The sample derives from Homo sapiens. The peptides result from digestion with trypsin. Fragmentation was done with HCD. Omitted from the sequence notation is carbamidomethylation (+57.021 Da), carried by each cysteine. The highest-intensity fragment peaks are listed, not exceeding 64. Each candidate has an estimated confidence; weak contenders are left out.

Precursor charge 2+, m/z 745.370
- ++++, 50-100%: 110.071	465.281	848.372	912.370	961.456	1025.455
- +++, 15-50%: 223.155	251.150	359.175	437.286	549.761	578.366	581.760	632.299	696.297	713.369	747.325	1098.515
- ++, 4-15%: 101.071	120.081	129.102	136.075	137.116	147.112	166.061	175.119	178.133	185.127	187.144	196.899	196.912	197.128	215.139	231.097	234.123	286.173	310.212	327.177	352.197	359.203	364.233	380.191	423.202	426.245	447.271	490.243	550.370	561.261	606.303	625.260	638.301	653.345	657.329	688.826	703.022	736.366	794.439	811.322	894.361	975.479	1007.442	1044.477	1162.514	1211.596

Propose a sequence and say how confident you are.
ITLHITDASDM[Oxidation]TR
Posterior probability: 99%

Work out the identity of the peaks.
110.071 = imm H, 175.119 = y1, 187.144 = a2, 197.128 = b2-H2O, 215.139 = b2, 223.155 = LH-CO internal, 251.150 = LH internal, 310.212 = b3-H2O, 352.197 = TLH internal, 359.203 = y3-CH4SO, 364.233 = LHI internal, 423.202 = y3, 437.286 = a4, 447.271 = b4-H2O, 465.281 = b4, 549.761 = y10-CH4SO(2+), 550.370 = a5, 561.261 = y5-CH4SO, 578.366 = b5, 581.760 = y10(2+), 606.303 = y11-CH4SO(2+), 625.260 = y5, 632.299 = y6-CH4SO, 638.301 = y11(2+), 688.826 = y12(2+), 696.297 = y6, 713.369 = parent-CH4SO(2+), 736.366 = parent-H2O(2+), 747.325 = y7-CH4SO, 794.439 = b7, 811.322 = y7, 848.372 = y8-CH4SO, 894.361 = y8-H2O, 912.370 = y8, 961.456 = y9-CH4SO, 1007.442 = y9-H2O, 1025.455 = y9, 1098.515 = y10-CH4SO, 1162.514 = y10, 1211.596 = y11-CH4SO

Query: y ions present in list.
y1, y3, y5, y6, y7, y8, y9, y10, y11 and y12.

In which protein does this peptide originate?
Zinc finger protein ZPR1 (ZPR1, O75312), residues 311 to 323.